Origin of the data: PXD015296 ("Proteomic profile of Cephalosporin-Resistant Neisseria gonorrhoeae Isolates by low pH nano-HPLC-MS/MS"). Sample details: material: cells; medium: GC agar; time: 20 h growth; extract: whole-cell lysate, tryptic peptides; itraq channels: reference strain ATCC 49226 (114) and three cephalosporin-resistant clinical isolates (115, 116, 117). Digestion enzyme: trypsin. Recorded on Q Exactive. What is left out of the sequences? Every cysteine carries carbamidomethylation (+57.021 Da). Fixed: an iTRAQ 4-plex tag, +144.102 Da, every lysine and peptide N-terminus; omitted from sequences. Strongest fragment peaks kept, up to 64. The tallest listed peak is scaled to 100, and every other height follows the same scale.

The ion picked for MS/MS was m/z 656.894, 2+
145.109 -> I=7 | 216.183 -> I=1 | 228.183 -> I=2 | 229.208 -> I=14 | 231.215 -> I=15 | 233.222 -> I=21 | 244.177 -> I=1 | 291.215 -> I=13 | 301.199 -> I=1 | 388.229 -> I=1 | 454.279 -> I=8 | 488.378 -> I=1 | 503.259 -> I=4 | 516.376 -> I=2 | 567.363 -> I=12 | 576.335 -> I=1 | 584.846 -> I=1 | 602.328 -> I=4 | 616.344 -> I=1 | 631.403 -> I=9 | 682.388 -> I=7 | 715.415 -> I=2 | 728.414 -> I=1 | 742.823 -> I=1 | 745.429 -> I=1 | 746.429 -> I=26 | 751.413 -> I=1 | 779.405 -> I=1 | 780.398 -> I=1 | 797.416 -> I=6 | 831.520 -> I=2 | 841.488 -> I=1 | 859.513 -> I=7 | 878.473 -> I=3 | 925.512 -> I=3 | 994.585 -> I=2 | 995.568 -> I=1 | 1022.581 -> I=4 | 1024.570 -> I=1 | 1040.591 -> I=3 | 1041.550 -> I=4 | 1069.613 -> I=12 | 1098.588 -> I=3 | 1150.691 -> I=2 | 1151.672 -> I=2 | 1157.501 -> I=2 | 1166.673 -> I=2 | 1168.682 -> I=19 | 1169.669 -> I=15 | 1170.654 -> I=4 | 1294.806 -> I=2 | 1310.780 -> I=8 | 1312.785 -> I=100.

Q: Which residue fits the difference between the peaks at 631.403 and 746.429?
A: That is a gap of 115.026, so it matches aspartate (D) (residue mass 115.027).

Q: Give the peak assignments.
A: 291.215 (y1) | 454.279 (y2) | 567.363 (y3) | 682.388 (y4) | 797.416 (y5) | 1069.613 (y6) | 244.177 (b1) | 516.376 (b2) | 631.403 (b3) | 746.429 (b4) | 859.513 (b5) | 1022.581 (b6) | 779.405 (y5-H2O) | 728.414 (b4-H2O) | 216.183 (a1) | 488.378 (a2) | 831.520 (a5) | 994.585 (a6) | 1312.785 (precursor) | 503.259 (int. KDD) | 616.344 (int. KDDL) | 145.109 (cleaved tag)

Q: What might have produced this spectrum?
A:
1. VKDDLYK (prob. 99%)

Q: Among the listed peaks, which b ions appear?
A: b1, b2, b3, b4, b5 and b6.

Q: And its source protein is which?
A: Putative arsenate reductase (arsC, P95354), residues 62 to 68; number of other genes with the same peptide: 1.